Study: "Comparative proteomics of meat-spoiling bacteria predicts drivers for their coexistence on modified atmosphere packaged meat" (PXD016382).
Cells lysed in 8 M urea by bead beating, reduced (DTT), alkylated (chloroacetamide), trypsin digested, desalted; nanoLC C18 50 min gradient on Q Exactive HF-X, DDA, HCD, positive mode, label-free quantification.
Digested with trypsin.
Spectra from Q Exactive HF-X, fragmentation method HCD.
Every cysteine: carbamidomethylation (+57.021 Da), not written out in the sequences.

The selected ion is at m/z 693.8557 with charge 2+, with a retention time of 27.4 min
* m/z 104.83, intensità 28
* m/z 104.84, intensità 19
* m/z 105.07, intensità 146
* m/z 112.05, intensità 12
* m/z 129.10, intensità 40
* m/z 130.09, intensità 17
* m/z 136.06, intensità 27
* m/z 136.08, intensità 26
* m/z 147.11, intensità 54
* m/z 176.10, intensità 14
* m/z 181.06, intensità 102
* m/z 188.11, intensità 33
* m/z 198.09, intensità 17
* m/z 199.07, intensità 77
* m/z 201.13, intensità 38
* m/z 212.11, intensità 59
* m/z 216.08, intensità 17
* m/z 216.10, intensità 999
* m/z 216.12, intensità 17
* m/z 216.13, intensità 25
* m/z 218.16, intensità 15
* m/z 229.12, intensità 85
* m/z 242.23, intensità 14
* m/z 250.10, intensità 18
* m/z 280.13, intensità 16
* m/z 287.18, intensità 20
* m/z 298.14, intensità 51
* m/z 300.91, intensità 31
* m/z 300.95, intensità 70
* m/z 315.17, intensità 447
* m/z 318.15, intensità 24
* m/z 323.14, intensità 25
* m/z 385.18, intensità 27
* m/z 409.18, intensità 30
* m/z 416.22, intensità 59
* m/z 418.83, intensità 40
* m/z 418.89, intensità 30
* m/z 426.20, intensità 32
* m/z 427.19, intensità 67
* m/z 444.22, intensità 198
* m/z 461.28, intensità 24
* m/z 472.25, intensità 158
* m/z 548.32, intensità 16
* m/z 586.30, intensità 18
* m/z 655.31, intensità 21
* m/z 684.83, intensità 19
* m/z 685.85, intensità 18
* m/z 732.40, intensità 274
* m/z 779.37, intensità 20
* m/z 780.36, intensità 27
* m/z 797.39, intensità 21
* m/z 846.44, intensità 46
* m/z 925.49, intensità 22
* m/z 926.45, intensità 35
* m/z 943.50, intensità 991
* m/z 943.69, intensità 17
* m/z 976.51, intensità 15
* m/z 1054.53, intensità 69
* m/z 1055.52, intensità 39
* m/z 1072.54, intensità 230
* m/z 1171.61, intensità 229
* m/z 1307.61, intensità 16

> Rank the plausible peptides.
#1 SQVEPNPSSNTVK [almost certain]

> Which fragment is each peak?
147.11 y1 | 461.28 y4 | 548.32 y5 | 732.40 y7 | 846.44 y8 | 943.50 y9 | 472.25 y9(2+) | 1072.54 y10 | 1171.61 y11 | 216.10 b2 | 315.17 b3 | 444.22 b4 | 655.31 b6 | 129.10 y1-H2O | 130.09 y1-NH3 | 925.49 y9-H2O | 1054.53 y10-H2O | 1055.52 y10-NH3 | 198.09 b2-H2O | 199.07 b2-NH3 | 298.14 b3-NH3 | 426.20 b4-H2O | 427.19 b4-NH3 | 188.11 a2 | 287.18 a3 | 416.22 a4 | 201.13 internal TV | 212.11 internal PN | 229.12 internal VE

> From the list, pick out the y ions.
y1, y4, y5, y7, y8, y9, y10 and y11.

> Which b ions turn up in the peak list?
b2, b3, b4 and b6.

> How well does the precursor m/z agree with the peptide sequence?
m/z calculated: 693.8466. Resulting error: +13.1 ppm.

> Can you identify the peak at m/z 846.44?
The ion at m/z 846.44 is y8, corresponding to the last 8 residues (NPSSNTVK), charge 1+.